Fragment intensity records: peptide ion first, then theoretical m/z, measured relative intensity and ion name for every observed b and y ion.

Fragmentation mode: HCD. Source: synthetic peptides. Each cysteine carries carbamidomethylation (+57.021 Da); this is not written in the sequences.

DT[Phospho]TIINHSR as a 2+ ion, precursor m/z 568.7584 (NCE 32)
(175.119 0.050) <y1>,
(257.130 0.010) <y4(2+)>,
(262.151 0.120) <y2>,
(297.048 0.020) <b2>,
(313.672 0.050) <y5(2+)>,
(370.214 0.070) <y6(2+)>,
(398.096 0.010) <b3>,
(399.210 0.170) <y3>,
(420.738 0.090) <y7(2+)>,
(511.180 0.010) <b4>,
(513.253 0.630) <y4>,
(626.337 1.000) <y5>,
(739.421 0.420) <y6>,
(840.469 0.130) <y7>

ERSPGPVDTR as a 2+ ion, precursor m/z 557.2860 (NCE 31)
(175.119 0.130) <y1>,
(276.167 1.000) <y2>,
(286.151 0.120) <b2>,
(294.161 0.010) <y5(2+)>,
(371.198 0.100) <y7(2+)>,
(373.183 0.120) <b3>,
(391.194 0.040) <y3>,
(414.714 0.040) <y8(2+)>,
(419.706 0.010) <b8(2+)>,
(492.765 0.460) <y9(2+)>,
(527.257 0.060) <b5>,
(587.315 0.050) <y5>,
(644.336 0.070) <y6>,
(723.378 0.080) <b7>,
(741.389 0.240) <y7>,
(828.421 0.200) <y8>,
(838.405 0.860) <b8>,
(939.453 0.070) <b9>

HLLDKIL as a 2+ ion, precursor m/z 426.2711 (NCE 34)
(132.102 0.180) <y1>,
(245.186 0.100) <y2>,
(251.150 1.000) <b2>,
(304.182 0.040) <b5(2+)>,
(360.724 0.300) <b6(2+)>,
(364.234 0.240) <b3>,
(373.281 0.050) <y3>,
(479.261 0.560) <b4>,
(488.308 0.030) <y4>,
(601.392 0.060) <y5>,
(607.356 0.490) <b5>,
(714.476 0.020) <y6>,
(720.440 0.040) <b6>

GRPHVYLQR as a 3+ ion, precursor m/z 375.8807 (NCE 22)
(175.119 0.060) <y1>,
(214.130 0.020) <b2>,
(224.624 0.380) <b4(2+)>,
(274.159 0.380) <b5(2+)>,
(290.166 0.060) <y4(2+)>,
(303.178 0.120) <y2>,
(339.700 0.130) <y5(2+)>,
(355.690 0.170) <b6(2+)>,
(408.230 0.020) <y6(2+)>,
(412.232 0.050) <b7(2+)>,
(416.262 0.510) <y3>,
(448.242 1.000) <b4>,
(456.756 0.060) <y7(2+)>,
(476.262 0.020) <b8(2+)>,
(547.310 0.110) <b5>,
(579.325 0.870) <y4>,
(678.393 0.130) <y5>,
(710.373 0.010) <b6>

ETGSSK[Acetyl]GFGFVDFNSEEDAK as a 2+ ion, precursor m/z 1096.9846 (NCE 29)
(147.113 0.170) <y1>,
(218.150 0.340) <y2>,
(231.098 0.040) <b2>,
(288.119 0.050) <b3>,
(333.177 0.240) <y3>,
(375.151 0.060) <b4>,
(462.219 0.310) <y4>,
(570.272 0.030) <b11(2+)>,
(591.262 0.250) <y5>,
(632.289 0.100) <b6>,
(678.294 0.420) <y6>,
(679.299 0.110) <y12(2+)>,
(689.310 0.120) <b7>,
(792.337 0.490) <y7>,
(836.378 0.050) <b8>,
(866.397 0.050) <y15(2+)>,
(939.405 0.610) <y8>,
(1040.468 0.050) <b10>,
(1054.432 0.920) <y9>,
(1139.537 0.040) <b11>,
(1153.501 0.620) <y10>,
(1300.569 0.260) <y11>,
(1357.591 1.000) <y12>,
(1504.659 0.290) <y13>,
(1561.681 0.690) <y14>,
(1731.750 0.050) <b16>,
(1818.818 0.050) <y16>

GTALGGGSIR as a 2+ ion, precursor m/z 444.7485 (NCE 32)
(159.076 0.050) <b2>,
(175.119 0.050) <y1>,
(230.114 0.090) <b3>,
(330.195 0.010) <y7(2+)>,
(432.257 0.040) <y4>,
(489.278 0.170) <y5>,
(546.299 1.000) <y6>,
(659.383 0.240) <y7>,
(730.421 0.130) <y8>